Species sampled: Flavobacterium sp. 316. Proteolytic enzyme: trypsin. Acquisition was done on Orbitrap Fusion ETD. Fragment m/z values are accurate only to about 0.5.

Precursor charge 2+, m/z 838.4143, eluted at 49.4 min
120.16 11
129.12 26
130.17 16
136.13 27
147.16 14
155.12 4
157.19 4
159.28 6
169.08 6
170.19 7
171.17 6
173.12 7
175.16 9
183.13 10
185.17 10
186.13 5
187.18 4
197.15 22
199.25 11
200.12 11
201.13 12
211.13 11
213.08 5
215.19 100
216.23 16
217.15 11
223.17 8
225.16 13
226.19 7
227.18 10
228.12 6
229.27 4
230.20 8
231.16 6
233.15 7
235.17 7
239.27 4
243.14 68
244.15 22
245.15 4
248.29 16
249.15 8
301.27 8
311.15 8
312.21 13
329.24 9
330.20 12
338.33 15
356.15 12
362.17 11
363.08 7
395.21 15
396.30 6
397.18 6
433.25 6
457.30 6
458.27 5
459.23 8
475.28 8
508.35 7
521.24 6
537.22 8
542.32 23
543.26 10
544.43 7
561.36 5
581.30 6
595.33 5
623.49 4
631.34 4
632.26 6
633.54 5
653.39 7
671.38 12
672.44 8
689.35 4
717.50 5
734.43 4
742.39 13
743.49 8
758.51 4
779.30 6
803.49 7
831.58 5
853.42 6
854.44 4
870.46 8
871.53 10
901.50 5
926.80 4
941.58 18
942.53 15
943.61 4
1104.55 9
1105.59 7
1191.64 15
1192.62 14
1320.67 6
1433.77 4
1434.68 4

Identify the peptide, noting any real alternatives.
EIIESYAQAEFFTK
Reliability: 0.99

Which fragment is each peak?
120.16 (Imm-F), 129.12 (y1-H2O), 136.13 (Imm-Y), 147.16 (y1), 215.19 (a2), 225.16 (b2-H2O), 230.20 (y2-H2O), 243.14 (b2), 248.29 (y2), 338.33 (b3-H2O), 356.15 (b3), 395.21 (y3), 457.30 (a4), 542.32 (y4), 543.26 (y4 iso1), 653.39 (y5-H2O), 671.38 (y5), 742.39 (y6), 743.49 (y6 iso1), 853.42 (y7-NH3), 870.46 (y7), 941.58 (y8), 1104.55 (y9), 1105.59 (y9 iso1), 1191.64 (y10), 1192.62 (y10 iso1), 1320.67 (y11), 1433.77 (y12), 1434.68 (y12 iso1)

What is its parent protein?
Bifunctional aconitate hydratase 2/2-methylisocitrate dehydratase (NU08_1187, A0A444W1I3, Flavobacterium anhuiense), residues 151 to 164.

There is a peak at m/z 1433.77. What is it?
The peak at m/z 1433.77 is the ion y12, which here means the last 12 residues (IESYAQAEFFTK), charge 1+.

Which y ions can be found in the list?
y1, y2, y3, y4, y5, y6, y7, y8, y9, y10, y11 and y12.